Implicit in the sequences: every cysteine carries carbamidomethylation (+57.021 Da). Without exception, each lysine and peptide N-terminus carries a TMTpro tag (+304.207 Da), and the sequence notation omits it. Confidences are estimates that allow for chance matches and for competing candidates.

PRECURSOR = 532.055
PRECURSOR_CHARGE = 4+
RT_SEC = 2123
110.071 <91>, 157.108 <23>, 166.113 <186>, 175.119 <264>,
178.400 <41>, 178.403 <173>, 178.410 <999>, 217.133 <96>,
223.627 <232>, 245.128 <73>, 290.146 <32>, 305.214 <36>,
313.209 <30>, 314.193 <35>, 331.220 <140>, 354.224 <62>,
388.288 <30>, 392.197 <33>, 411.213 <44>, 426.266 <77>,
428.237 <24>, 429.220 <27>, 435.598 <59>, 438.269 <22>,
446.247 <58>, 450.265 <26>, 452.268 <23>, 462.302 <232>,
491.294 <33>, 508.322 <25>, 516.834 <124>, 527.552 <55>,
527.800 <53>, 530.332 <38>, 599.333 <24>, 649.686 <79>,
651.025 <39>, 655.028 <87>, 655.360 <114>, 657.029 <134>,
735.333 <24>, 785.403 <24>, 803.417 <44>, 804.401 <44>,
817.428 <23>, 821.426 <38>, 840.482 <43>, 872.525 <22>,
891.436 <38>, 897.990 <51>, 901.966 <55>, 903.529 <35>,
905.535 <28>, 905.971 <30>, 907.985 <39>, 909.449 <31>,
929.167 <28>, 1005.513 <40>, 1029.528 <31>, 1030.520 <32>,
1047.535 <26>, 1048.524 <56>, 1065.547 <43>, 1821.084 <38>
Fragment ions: 175.12 -> y1; 331.22 -> y2; 166.11 -> y2^2; 446.25 -> y3; 223.63 -> y3^2; 821.43 -> y6; 411.21 -> y6^2; 1065.55 -> y8; 491.29 -> b1; 462.30 -> b2^2; 354.22 -> b3^3; 435.60 -> b5^3; 840.48 -> b8^2; 897.99 -> b9^2; 157.11 -> y1-H2O; 313.21 -> y2-H2O; 314.19 -> y2-NH3; 428.24 -> y3-H2O; 429.22 -> y3-NH3; 803.42 -> y6-H2O; 804.40 -> y6-NH3; 1047.54 -> y8-H2O; 1048.52 -> y8-NH3; 527.55 -> precursor-H2O^4; 527.80 -> precursor-NH3^4; 217.13 -> internal-PF-CO; 245.13 -> internal-PF; 392.20 -> internal-PFF; 735.33 -> internal-PFFLDD; 110.07 -> Imm-H; 305.21 -> intact tag
Candidates:
- WKHPFFLDDRR: very strong, 99%
Elemental formula: C88[13C]14H151N23[15N]4O22; Monoisotopic mass: 2124.1878 Da; Cleavages seen: 7 of 10; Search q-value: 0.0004; From protein: Acid ceramidase (ASAH1, Q13510); Location: 324-334; Residues the ladder does not order: P4-F5, F6-D8

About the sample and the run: The biological source of the sample is Homo sapiens. Sample conditions: strain: HCT116; material: cell lysate; extract: soluble fraction after 48-58 °C heat gradient; multiplexed treatments: water control, O-acetyl-ADP-ribose, ADP-ribose, nicotinamide, NAD, AMP (1 mM each). Protease used: trypsin. Precursors were fragmented using HCD; instrument: Orbitrap Fusion Lumos.